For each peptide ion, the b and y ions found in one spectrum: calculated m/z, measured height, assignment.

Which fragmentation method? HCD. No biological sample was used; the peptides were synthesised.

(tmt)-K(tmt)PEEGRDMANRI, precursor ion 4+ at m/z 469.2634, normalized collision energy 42
132.102 : 8 <y1>
288.203 : 9 <y2>
294.218 : 100 <b1++>
342.744 : 5 <b2++>
385.901 : 18 <b6+++>
402.246 : 24 <y3>
407.265 : 93 <b3++>
424.243 : 73 <b7+++>
466.740 : 53 <y8++>
467.924 : 14 <b8+++>
471.787 : 93 <b4++>
473.283 : 77 <y4>
491.603 : 12 <b9+++>
500.297 : 39 <b5++>
529.617 : 51 <b10+++>
531.261 : 30 <y9++>
587.428 : 16 <b1>
595.783 : 5 <y10++>
604.324 : 61 <y5>
644.309 : 38 <y11++>
719.350 : 30 <y6>

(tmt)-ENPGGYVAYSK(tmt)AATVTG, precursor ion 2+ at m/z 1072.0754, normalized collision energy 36
359.213 : 80 <b1>
473.256 : 100 <b2>
570.308 : 11 <b3>
627.330 : 12 <b4>
684.351 : 22 <b5>
812.940 : 54 <b11++>
847.415 : 42 <b6>
848.459 : 69 <b12++>
876.535 : 14 <y7>
883.978 : 67 <b13++>
934.501 : 64 <b14++>
946.483 : 29 <b7>
963.567 : 29 <y8>
984.036 : 21 <b15++>
1017.520 : 25 <b8>
1034.559 : 8 <b16++>
1126.631 : 15 <y9>
1180.584 : 17 <b9>
1197.668 : 20 <y10>
1267.616 : 8 <b10>
1296.736 : 5 <y11>
1670.895 : 13 <y15>

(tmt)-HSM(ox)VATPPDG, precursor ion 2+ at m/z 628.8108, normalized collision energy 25
288.119 : 6 <y3>
367.229 : 1 <b1>
385.172 : 100 <y4>
436.729 : 4 <b6++>
485.255 : 3 <b7++>
486.219 : 8 <y5>
591.295 : 2 <b9++>
700.365 : 3 <b4>
771.402 : 13 <b5>
872.450 : 69 <b6>

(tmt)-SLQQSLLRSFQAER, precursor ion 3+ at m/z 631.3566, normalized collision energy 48
175.119 : 100 <y1>
188.103 : 1 <y3++>
252.132 : 1 <y4++>
304.162 : 8 <y2>
317.202 : 47 <b1>
375.199 : 9 <y3>
430.286 : 60 <b2>
503.257 : 7 <y4>
503.775 : 2 <y8++>
558.345 : 54 <b3>
578.356 : 6 <b8++>
603.833 : 1 <y10++>
621.872 : 3 <b9++>
650.326 : 10 <y5>
686.403 : 20 <b4>
695.406 : 3 <b10++>
731.892 : 1 <y12++>
737.358 : 20 <y6>
759.435 : 4 <b11++>
773.435 : 18 <b5>
886.520 : 5 <b6>
999.604 : 2 <b7>

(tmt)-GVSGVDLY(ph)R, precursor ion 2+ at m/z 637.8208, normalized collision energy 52
175.119 : 100 <y1>
287.192 : 60 <b1>
386.260 : 22 <b2>
418.149 : 8 <y2>
473.292 : 16 <b3>
530.314 : 34 <b4>
531.233 : 22 <y3>
629.382 : 6 <b5>
646.260 : 2 <y4>
744.409 : 19 <b6>

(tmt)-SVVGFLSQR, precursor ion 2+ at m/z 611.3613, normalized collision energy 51
175.119 : 67 <y1>
303.178 : 9 <y2>
317.202 : 87 <b1>
390.210 : 8 <y3>
416.271 : 73 <b2>
503.294 : 4 <y4>
515.339 : 43 <b3>
572.361 : 100 <b4>
650.362 : 3 <y5>
707.383 : 5 <y6>
719.429 : 18 <b5>
806.452 : 3 <y7>
905.520 : 1 <y8>

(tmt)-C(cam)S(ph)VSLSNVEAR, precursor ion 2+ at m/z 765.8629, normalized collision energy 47
175.119 : 100 <y1>
246.156 : 91 <y2>
375.199 : 9 <y3>
390.201 : 40 <b1>
474.267 : 8 <y4>
675.342 : 8 <y6>
875.458 : 9 <y8>
974.527 : 8 <y9>

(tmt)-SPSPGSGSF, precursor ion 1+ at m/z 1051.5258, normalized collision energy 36
166.086 : 2 <y1>
253.118 : 4 <y2>
310.140 : 2 <y3>
317.202 : 66 <b1>
397.172 : 3 <y4>
414.255 : 4 <b2>
454.193 : 4 <y5>
501.287 : 58 <b3>
551.246 : 100 <y6>
638.278 : 11 <y7>
655.361 : 10 <b5>
735.331 : 14 <y8>
742.393 : 9 <b6>
799.415 : 7 <b7>
886.447 : 6 <b8>

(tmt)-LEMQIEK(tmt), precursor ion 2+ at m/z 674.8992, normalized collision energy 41
343.254 : 58 <b1>
376.276 : 57 <y1>
472.297 : 100 <b2>
505.318 : 42 <y2>
603.337 : 47 <b3>
618.402 : 29 <y3>
731.396 : 78 <b4>
746.461 : 12 <y4>
844.480 : 19 <b5>
877.501 : 16 <y5>
973.523 : 11 <b6>
1006.544 : 14 <y6>

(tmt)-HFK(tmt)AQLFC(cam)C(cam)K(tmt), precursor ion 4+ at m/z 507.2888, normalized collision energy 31
268.657 : 5 <y2++>
291.190 : 5 <b3+++>
314.869 : 7 <b4+++>
348.672 : 15 <y3++>
357.555 : 68 <b5+++>
367.229 : 5 <b1>
376.276 : 30 <y1>
395.250 : 35 <b6+++>
422.206 : 3 <y4++>
436.281 : 8 <b3++>
444.273 : 5 <b7+++>
471.800 : 19 <b4++>
497.616 : 1 <b8+++>
535.829 : 100 <b5++>
536.306 : 91 <y2>
592.371 : 82 <b6++>
665.905 : 35 <b7++>
696.337 : 71 <y3>
745.921 : 4 <b8++>
843.405 : 16 <y4>
956.490 : 2 <y5>

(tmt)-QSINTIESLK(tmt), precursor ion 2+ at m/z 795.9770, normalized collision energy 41
358.229 : 100 <b1>
376.276 : 94 <y1>
445.261 : 100 <b2>
489.360 : 32 <y2>
558.345 : 42 <b3>
576.392 : 73 <y3>
672.388 : 58 <b4>
705.434 : 50 <y4>
773.435 : 55 <b5>
818.518 : 24 <y5>
886.520 : 26 <b6>
919.566 : 19 <y6>
1015.562 : 32 <b7>
1033.609 : 28 <y7>
1102.594 : 19 <b8>
1146.693 : 8 <y8>
1215.678 : 8 <b9>
1233.725 : 20 <y9>

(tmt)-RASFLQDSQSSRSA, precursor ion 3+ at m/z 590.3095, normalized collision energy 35
177.087 : 10 <y2>
333.188 : 3 <y3>
402.750 : 5 <b5++>
420.220 : 6 <y4>
466.779 : 14 <b6++>
507.252 : 28 <y5>
524.293 : 100 <b7++>
567.809 : 15 <b8++>
631.838 : 16 <b9++>
635.311 : 14 <y6>
675.354 : 12 <b10++>
718.870 : 9 <b11++>
722.343 : 62 <y7>
837.370 : 23 <y8>
932.552 : 3 <b6>
965.428 : 7 <y9>

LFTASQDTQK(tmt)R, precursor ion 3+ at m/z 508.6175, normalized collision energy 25
261.160 : 12 <b2>
362.207 : 2 <b3>
381.245 : 5 <y4++>
438.759 : 1 <y5++>
502.788 : 3 <y6++>
546.304 : 17 <y7++>
581.823 : 21 <y8++>
632.346 : 100 <y9++>
705.881 : 16 <y10++>